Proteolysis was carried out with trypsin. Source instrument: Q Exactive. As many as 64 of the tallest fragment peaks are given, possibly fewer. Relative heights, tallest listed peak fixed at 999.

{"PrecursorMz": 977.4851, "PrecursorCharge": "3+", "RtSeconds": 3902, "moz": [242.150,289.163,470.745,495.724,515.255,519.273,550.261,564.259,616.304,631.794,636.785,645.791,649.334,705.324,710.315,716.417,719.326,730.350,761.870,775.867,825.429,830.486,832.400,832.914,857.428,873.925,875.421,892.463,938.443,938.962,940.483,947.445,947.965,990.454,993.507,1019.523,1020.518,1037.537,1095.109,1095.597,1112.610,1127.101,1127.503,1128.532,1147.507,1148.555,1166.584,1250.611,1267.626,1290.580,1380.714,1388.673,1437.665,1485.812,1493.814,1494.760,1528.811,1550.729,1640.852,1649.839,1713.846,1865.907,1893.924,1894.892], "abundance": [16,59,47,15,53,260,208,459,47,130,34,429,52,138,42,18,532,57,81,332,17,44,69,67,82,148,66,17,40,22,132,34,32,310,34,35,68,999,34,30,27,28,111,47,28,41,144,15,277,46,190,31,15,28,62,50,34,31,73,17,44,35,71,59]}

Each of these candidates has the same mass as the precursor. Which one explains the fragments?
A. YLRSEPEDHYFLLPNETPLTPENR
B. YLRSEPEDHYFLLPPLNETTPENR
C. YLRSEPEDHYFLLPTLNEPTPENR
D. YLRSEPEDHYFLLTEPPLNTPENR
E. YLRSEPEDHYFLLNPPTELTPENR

Answer: D, YLRSEPEDHYFLLTEPPLNTPENR.

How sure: secure
Ions assigned: 289.163 [y2] | 515.255 [y4] | 616.304 [y5] | 730.350 [y6] | 940.483 [y8] | 470.745 [y8++] | 1037.537 [y9] | 519.273 [y9++] | 1166.584 [y10] | 1267.626 [y11] | 1380.714 [y12] | 1493.814 [y13] | 1640.852 [y14] | 649.334 [b5] | 875.421 [b7] | 990.454 [b8] | 495.724 [b8++] | 1127.503 [b9] | 564.259 [b9++] | 1290.580 [b10] | 645.791 [b10++] | 1437.665 [b11] | 719.326 [b11++] | 1550.729 [b12] | 775.867 [b12++] | 832.400 [b13++] | 1893.924 [b15] | 947.445 [b15++] | 825.429 [y7-H2O] | 1019.523 [y9-H2O] | 1020.518 [y9-NH3] | 1148.555 [y10-H2O] | 1250.611 [y11-NH3] | 857.428 [b7-H2O] | 636.785 [b10-H2O++] | 710.315 [b11-H2O++] | 873.925 [b14-H2O++] | 938.443 [b15-H2O++] | 1865.907 [a15]